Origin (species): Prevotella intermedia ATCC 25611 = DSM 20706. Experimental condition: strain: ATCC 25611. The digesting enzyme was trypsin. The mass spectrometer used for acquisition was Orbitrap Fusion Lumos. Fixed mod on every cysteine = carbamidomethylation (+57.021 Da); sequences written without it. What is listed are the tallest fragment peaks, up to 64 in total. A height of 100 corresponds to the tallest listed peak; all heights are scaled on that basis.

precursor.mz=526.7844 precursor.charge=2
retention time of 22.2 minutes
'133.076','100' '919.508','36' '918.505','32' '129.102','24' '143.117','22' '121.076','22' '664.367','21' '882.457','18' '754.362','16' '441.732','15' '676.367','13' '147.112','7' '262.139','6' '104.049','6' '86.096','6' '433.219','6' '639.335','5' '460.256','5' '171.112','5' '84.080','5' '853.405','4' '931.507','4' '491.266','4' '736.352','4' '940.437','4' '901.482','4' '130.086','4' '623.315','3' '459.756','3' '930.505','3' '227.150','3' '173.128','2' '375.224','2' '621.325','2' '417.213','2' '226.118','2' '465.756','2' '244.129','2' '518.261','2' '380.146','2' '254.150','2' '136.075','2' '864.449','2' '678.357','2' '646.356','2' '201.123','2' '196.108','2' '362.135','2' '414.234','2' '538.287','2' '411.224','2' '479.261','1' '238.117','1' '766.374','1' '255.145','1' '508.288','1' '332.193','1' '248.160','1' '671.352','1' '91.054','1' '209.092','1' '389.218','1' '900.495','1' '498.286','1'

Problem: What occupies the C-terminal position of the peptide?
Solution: Lysine (K)

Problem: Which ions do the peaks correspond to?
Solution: y1 (147.112) | y2 (262.139) | y3 (375.224) | y4 (538.287) | y5 (639.335) | y6 (754.362) | y7 (882.457) | y7²⁺ (441.732) | y8²⁺ (491.266) | b2 (171.112) | b4 (414.234) | y1-H2O (129.102) | y1-NH3 (130.086) | y2-H2O (244.129) | y5-H2O (621.325) | y6-H2O (736.352) | y7-H2O (864.449) | y7-NH3²⁺ (433.219) | a2 (143.117) | DTY-H2O internal (362.135) | DTY internal (380.146) | immonium K-NH3 (84.080) | immonium L/I (86.096) | immonium Y (136.075)

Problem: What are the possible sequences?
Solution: AVKDTYLDK
Posterior probability: 99%

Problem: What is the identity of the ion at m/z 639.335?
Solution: m/z 639.335 is y5: the last 5 residues (TYLDK), charge 1+.

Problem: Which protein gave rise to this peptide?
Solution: Tetratricopeptide repeat protein (CUC04_04770, A0A2G9IG65), residues 361 to 369; the same sequence is also encoded elsewhere (other genes: 6).

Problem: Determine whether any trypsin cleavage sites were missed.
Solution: Uncut after K3; total 1.